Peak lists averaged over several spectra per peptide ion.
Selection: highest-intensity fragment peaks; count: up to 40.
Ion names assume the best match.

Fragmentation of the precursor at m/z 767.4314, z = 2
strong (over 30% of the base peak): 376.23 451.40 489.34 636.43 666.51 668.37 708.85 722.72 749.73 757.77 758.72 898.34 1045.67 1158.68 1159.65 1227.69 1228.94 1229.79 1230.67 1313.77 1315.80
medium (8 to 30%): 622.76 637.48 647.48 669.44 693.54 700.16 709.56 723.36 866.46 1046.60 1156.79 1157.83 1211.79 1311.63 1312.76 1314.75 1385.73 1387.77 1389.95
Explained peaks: 376.23 is b1+, 451.40 is y1+, 489.34 is b2+, 636.43 is b3+, 637.48 is b3+ 13C, 668.37 is y3+, 669.44 is y3+ 13C, 758.72 is precursor-H2O++, 866.46 is b5+, 898.34 is y5+, 1045.67 is y6+, 1046.60 is y6+ 13C, 1158.68 is y7+, 1159.65 is y7+ 13C
Leading candidate: (itraq8)-AIFTEGC(cam)K(itraq8)
Probability: 99%
Modifications: an iTRAQ 8-plex tag on the N-terminus, carbamidomethylation on C7 and an iTRAQ 8-plex tag on K8
Molecular formula: C54[13C]14H112N16[15N]2O19S
Calculated mass: 1532.8482 Da
Protein match: Chaperonin CPN60-like 1, mitochondrial (At2g33210, Q8L7B5)
Residues: 129-136
Stretches of unproven order: T4-E5, G6-C7

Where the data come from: Source organism: Arabidopsis thaliana. Ions fragmented via CID. Fragment masses are of low resolution, good to about 0.5 m/z.